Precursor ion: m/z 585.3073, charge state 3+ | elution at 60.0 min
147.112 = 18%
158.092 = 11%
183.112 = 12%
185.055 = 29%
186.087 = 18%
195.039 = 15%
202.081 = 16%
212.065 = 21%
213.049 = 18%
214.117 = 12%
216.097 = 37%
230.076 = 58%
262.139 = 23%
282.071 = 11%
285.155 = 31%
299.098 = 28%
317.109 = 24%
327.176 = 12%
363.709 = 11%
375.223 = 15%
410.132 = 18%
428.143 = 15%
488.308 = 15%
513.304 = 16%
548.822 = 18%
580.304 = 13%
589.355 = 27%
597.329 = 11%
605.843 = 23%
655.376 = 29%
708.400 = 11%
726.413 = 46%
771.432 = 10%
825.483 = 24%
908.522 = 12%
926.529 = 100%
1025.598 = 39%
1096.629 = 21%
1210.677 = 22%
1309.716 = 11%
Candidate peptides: {"DNSQVNAVTVHTLLDK": 0.99}
PTMs: none | Formula: C74H124N22O27 | Precursor error: -0.3 ppm | Share of listed intensity explained: 85% | Cleavages seen: 14 of 15 | Species: Mus musculus | Measured neutral mass: 1752.900 Da | Stretches of unproven order: D1-N2
Peak assignments: y1 at 147.112, int. NA-28 at 158.092, int. NA at 186.087, a2 at 202.081, b2-18 at 212.065, b2-17 at 213.049, int. VN at 214.117, int. SQ at 216.097, b2 at 230.076, y2 at 262.139, int. VNA at 285.155, b3-18 at 299.098, b3 at 317.109, y6^2 at 363.709, y3 at 375.223, b4-17 at 428.143, y4 at 488.308, y9^2 at 513.304, y10^2 at 548.822, y5 at 589.355, y11-17^2 at 597.329, y11^2 at 605.843, y12^2 at 655.376, y6-18 at 708.400, y6 at 726.413, y7 at 825.483, y8-18 at 908.522, y8 at 926.529, y9 at 1025.598, y10 at 1096.629, y11 at 1210.677

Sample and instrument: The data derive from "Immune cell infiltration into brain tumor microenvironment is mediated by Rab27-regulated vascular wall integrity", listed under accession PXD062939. The sample comes from Mus musculus. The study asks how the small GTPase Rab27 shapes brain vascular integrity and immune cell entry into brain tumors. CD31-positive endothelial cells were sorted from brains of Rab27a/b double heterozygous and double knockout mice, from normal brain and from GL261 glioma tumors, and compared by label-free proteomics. Proteins were subjected to digestion with trypsin. MS used: Orbitrap Fusion.